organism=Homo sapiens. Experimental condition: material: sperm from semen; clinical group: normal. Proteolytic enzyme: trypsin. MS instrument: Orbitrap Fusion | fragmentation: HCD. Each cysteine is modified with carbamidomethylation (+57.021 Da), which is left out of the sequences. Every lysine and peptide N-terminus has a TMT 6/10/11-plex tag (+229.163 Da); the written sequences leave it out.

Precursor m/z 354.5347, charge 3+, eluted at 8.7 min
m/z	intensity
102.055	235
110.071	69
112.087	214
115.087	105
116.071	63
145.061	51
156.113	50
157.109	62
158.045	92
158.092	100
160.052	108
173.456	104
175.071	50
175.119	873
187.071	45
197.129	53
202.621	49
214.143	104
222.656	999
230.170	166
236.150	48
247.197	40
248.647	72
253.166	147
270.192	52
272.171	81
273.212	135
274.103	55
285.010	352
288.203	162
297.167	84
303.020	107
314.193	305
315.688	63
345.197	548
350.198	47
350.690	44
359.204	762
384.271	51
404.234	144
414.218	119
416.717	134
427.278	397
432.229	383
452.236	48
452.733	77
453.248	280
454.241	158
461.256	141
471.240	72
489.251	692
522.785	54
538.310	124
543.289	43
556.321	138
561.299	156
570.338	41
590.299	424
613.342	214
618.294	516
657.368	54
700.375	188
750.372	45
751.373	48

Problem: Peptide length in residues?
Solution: Peptide length = 7 residues.

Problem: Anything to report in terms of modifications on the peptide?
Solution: Modifications to report: none.

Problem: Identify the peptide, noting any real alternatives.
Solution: DSGELRR
P(correct): 99%

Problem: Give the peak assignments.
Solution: [(102.055, "imm(E)"), (112.087, "imm(R-NH3)"), (145.061, "internal-SG"), (157.109, "y1-H2O"), (158.092, "y1-NH3"), (175.119, "y1"), (187.071, "internal-GE"), (214.143, "y3-NH3 2+"), (222.656, "y3 2+"), (230.170, "whole tag"), (270.192, "internal-LR"), (274.103, "internal-SGE"), (314.193, "y2-NH3"), (315.688, "y5 2+"), (345.197, "b1"), (350.198, "y6-H2O 2+"), (350.690, "y6-NH3 2+"), (359.204, "y6 2+"), (404.234, "a2"), (414.218, "b2-H2O"), (427.278, "y3-NH3"), (432.229, "b2"), (461.256, "a3"), (471.240, "b3-H2O"), (489.251, "b3"), (556.321, "y4-NH3"), (590.299, "a4"), (613.342, "y5-NH3"), (618.294, "b4"), (700.375, "y6-NH3")]

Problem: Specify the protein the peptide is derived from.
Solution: Armadillo repeat-containing protein 12 (ARMC12, Q5T9G4), residues 66 to 72.

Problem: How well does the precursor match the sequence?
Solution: The theoretical m/z is 354.5349, which gives an error of -0.5 ppm.